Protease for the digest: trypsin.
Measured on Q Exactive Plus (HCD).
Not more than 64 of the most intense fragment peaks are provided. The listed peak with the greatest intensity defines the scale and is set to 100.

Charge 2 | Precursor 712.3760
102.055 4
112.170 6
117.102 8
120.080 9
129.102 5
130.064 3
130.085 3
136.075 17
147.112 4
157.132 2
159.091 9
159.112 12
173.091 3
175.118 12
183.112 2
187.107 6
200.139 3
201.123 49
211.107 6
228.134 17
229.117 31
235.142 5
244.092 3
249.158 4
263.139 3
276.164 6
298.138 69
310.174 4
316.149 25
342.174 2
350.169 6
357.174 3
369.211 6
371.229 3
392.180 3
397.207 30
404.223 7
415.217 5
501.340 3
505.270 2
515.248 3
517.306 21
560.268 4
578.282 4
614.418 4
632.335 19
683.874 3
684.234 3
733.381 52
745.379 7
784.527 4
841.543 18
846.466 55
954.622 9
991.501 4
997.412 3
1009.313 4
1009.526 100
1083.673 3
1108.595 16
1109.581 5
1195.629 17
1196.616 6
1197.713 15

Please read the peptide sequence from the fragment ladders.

For the precursor at m/z 712.3760 in charge state 2+, the neutral mass is 1422.737 Da.

y series, read from the C-terminus, starting from water plus a proton (19.018):
y1 175.118: +156.100 = R
y2 276.164: +101.046 = T
y3 404.223: +128.059 = Q
y4 517.306: +113.083 = L/I
y5 632.335: +115.029 = D
y6 733.381: +101.046 = T
y7 846.466: +113.085 = L/I
y8 1009.526: +163.060 = Y
y9 1108.595: +99.069 = V
y10 1195.629: +87.034 = S
What is left from the last y ion to MH+: 228.12 = possibly D + L/I, or E + V

The b series goes from the N-terminus, and its starting value is a proton (1.007):
b2 229.117: +228.110 = possibly D + L/I, or E + V, or M + P
b3 316.149: +87.032 = S
b4 415.217: +99.068 = V
b5 578.282: +163.065 = Y

Combined: [228.110]SVYLTDLQTR. These steps give only the mass of each gap. Each L may be isoleucine.

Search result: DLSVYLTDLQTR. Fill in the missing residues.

The gap of 228.110 is DL, calculated 228.111.
The whole peptide comes to 1422.735 Da, against 1422.737 measured.

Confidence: confident
Labelled peaks: 136.075 imm. Y, 159.112 SV-CO internal, 175.118 y1, 187.107 SV internal, 201.123 a2, 211.107 b2-H2O, 229.117 b2, 235.142 VY-CO internal, 263.139 VY internal, 276.164 y2, 298.138 b3-H2O, 316.149 b3, 350.169 SVY internal, 357.174 DLQ internal, 397.207 b4-H2O, 404.223 y3, 415.217 b4, 505.270 y8++, 517.306 y4, 560.268 b5-H2O, 578.282 b5, 632.335 y5, 733.381 y6, 846.466 y7, 1009.526 y8, 1108.595 y9, 1195.629 y10
Probably co-isolated: VQNELGGILLQIK/2 at m/z 712.93, with 147.112 y1, 228.134 b2, 342.174 b3, 501.340 y4, 614.418 y5, 784.527 y7, 841.543 y8, 1083.673 y10, 1197.713 y11